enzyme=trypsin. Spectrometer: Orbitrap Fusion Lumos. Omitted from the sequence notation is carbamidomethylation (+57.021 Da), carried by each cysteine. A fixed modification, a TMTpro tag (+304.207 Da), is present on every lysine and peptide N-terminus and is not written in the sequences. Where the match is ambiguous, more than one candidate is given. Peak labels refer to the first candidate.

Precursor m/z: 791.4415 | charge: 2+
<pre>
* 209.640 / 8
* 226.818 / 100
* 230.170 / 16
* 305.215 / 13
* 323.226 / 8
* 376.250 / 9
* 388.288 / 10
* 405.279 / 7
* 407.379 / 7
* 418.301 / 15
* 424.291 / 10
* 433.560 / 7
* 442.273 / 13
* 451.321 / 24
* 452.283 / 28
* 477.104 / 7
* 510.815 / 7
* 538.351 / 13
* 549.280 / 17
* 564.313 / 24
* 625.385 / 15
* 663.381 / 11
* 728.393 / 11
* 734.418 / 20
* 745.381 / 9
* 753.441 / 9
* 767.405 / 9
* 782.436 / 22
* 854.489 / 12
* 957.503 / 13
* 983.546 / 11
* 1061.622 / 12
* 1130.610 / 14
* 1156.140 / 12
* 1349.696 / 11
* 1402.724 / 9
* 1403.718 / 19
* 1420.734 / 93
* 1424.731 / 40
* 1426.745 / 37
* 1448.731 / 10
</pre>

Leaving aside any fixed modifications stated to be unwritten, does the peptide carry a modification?
No, none to report.

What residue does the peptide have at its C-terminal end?
K = lysine.

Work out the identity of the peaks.
451.321: y1
538.351: y2
625.385: y3
753.441: y4
854.489: y5
983.546: y6
1130.610: y7
452.283: b1
728.393: b3
957.503: b5
424.291: a1
782.436: prec-18(2+)
305.215: cleaved tag

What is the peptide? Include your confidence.
  FFETQSSK | 0.99

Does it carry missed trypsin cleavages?
No, none.

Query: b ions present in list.
b1, b3 and b5.

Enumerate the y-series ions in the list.
y1, y2, y3, y4, y5, y6 and y7.